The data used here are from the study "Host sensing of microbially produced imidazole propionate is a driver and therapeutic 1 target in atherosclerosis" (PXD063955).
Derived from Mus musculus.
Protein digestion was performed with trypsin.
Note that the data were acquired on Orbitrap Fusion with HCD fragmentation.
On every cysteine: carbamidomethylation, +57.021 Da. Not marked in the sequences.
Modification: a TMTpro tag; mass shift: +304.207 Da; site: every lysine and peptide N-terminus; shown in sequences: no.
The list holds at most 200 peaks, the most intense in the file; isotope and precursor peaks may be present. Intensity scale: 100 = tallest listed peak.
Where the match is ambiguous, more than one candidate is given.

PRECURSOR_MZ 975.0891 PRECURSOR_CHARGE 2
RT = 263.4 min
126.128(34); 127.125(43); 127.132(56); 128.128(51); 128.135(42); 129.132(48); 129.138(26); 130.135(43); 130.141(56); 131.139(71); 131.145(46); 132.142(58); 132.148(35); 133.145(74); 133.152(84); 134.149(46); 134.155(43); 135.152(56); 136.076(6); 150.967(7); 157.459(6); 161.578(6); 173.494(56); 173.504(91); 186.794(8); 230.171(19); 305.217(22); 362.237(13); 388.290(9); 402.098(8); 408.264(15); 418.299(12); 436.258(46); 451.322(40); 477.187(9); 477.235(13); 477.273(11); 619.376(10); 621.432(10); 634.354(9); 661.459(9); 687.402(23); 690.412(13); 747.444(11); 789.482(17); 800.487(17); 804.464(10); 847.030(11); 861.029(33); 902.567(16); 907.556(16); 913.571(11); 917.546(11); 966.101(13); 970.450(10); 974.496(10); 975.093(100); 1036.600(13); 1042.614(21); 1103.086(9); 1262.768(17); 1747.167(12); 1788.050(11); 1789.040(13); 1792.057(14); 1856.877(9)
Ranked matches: {"GPLDLIETGQGLK": 0.90}
Elemental formula: C75[13C]14H151N17[15N]4O26 | Calculated mass: 1948.1490 Da | Bonds covered: 7 of 12 | Precursor neutral mass: 1948.164 Da
Annotation:
- 126.128: reporter ion
- 127.125: reporter ion
- 127.132: reporter ion
- 128.128: reporter ion
- 128.135: reporter ion
- 129.132: reporter ion
- 129.138: reporter ion
- 130.135: reporter ion
- 130.141: reporter ion
- 131.139: reporter ion
- 131.145: reporter ion
- 132.142: reporter ion
- 132.148: reporter ion
- 133.145: reporter ion
- 133.152: reporter ion
- 134.149: reporter ion
- 134.155: reporter ion
- 135.152: reporter ion
- 305.217: whole tag
- 362.237: b1
- 451.322: y1
- 621.432: y3
- 687.402: b4
- 789.482: y5-NH3
- 800.487: b5
- 907.556: y6
- 913.571: b6
- 1036.600: y7
- 1042.614: b7
- 1262.768: y9
Likely interfering peptide: LGGSAVISLEGKPL (2+, m/z 975.11): b4 619.376, y3 661.459, b5 690.412, b7 902.567